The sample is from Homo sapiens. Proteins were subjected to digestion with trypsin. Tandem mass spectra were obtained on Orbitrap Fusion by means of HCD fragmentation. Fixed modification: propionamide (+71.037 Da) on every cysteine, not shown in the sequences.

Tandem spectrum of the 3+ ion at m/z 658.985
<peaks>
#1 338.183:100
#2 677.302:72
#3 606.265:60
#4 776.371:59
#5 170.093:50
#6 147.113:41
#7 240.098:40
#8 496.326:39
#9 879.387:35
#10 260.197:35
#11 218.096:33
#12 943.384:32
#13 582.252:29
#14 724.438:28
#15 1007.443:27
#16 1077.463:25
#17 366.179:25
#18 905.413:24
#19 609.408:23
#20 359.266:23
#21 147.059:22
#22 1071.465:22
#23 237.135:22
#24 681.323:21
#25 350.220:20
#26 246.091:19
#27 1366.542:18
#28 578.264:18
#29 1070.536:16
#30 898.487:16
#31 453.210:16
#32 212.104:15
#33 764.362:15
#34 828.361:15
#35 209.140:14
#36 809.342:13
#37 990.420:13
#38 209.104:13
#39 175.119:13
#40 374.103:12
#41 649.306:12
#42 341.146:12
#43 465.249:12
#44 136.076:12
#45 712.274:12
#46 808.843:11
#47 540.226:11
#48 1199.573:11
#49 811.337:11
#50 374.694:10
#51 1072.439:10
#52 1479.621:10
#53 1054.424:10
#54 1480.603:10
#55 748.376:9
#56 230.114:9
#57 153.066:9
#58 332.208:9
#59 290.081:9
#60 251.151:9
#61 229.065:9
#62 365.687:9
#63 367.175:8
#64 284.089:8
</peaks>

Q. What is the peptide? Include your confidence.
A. [-17.0265]-QQTQHAVEGDCDIHVLK
Certainty: 99%

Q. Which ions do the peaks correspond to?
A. 147.11 y1, 260.20 y2, 359.27 y3, 496.33 y4, 609.41 y5, 724.44 y6, 898.49 y7, 1070.54 y9, 1199.57 y10, 240.10 b2, 341.15 b3, 606.27 b5, 677.30 b6, 776.37 b7, 905.41 b8, 453.21 b8++, 1077.46 b10, 1366.54 b12, 1479.62 b13, 808.84 b14++, 212.10 a2, 649.31 a6, 748.38 a7, 209.10 internal-HA, 209.14 internal-HV-CO, 230.11 internal-QT, 237.14 internal-HV, 251.15 internal-IH, 290.08 internal-DC, 350.22 internal-IHV, 366.18 internal-DIH, 367.18 internal-TQH, 465.25 internal-DIHV, 540.23 internal-CDIH, 809.34 b14++ 13C

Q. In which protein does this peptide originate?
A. Alpha-2-HS-glycoprotein (AHSG, P12763, Bos taurus), residues 104 to 120.

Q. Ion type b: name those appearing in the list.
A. b2, b3, b5, b6, b7, b8, b10, b12, b13 and b14.

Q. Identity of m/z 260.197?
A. Peak at m/z 260.197, assigned y2: the last 2 residues (LK), charge 1+.

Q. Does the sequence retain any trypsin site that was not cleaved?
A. Count: 0.